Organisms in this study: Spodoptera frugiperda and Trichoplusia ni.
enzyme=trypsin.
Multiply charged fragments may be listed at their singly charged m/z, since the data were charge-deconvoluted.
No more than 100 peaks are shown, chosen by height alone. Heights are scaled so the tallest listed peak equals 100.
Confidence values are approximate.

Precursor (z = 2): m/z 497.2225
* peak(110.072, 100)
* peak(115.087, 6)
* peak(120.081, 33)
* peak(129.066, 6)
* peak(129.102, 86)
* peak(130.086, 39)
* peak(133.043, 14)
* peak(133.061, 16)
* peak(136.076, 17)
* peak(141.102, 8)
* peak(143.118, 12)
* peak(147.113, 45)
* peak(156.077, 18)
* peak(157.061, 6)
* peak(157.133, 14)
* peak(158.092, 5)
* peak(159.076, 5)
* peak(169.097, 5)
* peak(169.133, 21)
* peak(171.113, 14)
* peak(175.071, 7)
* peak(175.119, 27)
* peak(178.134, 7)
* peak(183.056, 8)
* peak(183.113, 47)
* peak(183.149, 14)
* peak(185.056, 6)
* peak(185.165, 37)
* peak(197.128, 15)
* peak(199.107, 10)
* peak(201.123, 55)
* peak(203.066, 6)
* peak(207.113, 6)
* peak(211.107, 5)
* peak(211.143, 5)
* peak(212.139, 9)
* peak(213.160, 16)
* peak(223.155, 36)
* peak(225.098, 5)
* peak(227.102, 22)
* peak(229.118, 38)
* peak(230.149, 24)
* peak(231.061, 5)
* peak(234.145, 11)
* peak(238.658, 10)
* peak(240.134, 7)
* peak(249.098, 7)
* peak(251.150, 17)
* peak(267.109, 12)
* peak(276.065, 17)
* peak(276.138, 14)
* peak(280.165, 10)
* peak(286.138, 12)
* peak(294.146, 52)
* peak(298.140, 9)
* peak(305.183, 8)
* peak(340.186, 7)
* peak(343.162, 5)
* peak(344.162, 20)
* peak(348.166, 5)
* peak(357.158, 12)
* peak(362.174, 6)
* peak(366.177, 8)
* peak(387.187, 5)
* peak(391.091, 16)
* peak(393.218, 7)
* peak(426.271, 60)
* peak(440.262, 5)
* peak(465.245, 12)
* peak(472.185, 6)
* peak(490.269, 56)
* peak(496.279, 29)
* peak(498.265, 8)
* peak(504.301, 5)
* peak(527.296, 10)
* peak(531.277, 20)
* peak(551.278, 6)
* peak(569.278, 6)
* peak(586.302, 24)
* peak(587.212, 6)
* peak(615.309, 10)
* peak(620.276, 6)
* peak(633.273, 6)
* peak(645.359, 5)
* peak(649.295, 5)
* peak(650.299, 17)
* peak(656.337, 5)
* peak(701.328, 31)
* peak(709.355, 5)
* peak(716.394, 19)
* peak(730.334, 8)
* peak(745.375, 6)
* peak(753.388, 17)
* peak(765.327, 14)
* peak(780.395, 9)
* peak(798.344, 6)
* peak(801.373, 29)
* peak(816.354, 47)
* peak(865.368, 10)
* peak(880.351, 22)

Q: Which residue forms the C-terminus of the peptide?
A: It is lysine (K).

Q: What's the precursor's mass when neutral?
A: Take the m/z, subtract 1.00728, multiply what remains by 2, and you get 992.430 Da.

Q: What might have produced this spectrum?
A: LDDC[Carbamidomethyl]PVM[Oxidation]K
Match confidence: very strong
Not ruled out: nothing close

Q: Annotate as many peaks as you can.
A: 147.11 [y1+], 294.15 [y2+], 393.22 [y3+], 490.27 [y4+], 650.30 [y5+], 765.33 [y6+], 880.35 [y7+], 229.12 [b2+], 129.10 [y1-H2O+], 130.09 [y1-NH3+], 230.15 [y2-CH4SO+], 276.14 [y2-H2O+], 426.27 [y4-CH4SO+], 586.30 [y5-CH4SO+], 633.27 [y5-NH3+], 701.33 [y6-CH4SO+], 816.35 [y7-CH4SO+], 211.11 [b2-H2O+], 201.12 [a2+], 344.16 [int(PVM[Oxidation])], 357.16 [int(C[Carbamidomethyl]PV)], 391.09 [int(DDC[Carbamidomethyl])], 472.19 [int(DC[Carbamidomethyl]PV)], 133.04 [immonium C(cam)]

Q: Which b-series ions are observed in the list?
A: b2.

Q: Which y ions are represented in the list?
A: y1, y2, y3, y4, y5, y6 and y7.

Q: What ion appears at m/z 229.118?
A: You are looking at b2+ at m/z 229.118, which corresponds to the first 2 residues (LD), charge 1+.